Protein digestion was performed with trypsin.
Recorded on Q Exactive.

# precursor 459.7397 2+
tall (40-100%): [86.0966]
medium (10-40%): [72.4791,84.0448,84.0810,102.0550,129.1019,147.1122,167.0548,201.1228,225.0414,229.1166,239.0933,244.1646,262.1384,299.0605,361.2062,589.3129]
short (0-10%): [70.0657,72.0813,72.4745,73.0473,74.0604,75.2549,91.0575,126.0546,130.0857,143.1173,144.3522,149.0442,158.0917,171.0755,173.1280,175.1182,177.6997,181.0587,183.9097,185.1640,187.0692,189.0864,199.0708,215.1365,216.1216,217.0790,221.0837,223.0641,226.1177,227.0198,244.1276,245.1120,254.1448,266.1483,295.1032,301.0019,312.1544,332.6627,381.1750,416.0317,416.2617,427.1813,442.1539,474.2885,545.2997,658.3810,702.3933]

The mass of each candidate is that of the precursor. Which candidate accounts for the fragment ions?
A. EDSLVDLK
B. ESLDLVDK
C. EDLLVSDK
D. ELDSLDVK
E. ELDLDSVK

B: ESLDLVDK. Matching b and y ions: 2 for A, 7 for B, 2 for C, 3 for D and 1 for E.

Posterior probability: 0.99
Labelled peaks: immonium V (72.0813), immonium E-H2O (84.0448), immonium K-NH3 (84.0810), immonium L/I (86.0966), a1 (102.0550), y1-H2O (129.1019), y1-NH3 (130.0857), y1 (147.1122), a2 (189.0864), b2-H2O (199.0708), b2 (217.0790), y2-H2O (244.1276), y2-NH3 (245.1120), y2 (262.1384), b3-H2O (312.1544), y3 (361.2062), b4-H2O (427.1813), y4 (474.2885), y5 (589.3129), y6 (702.3933)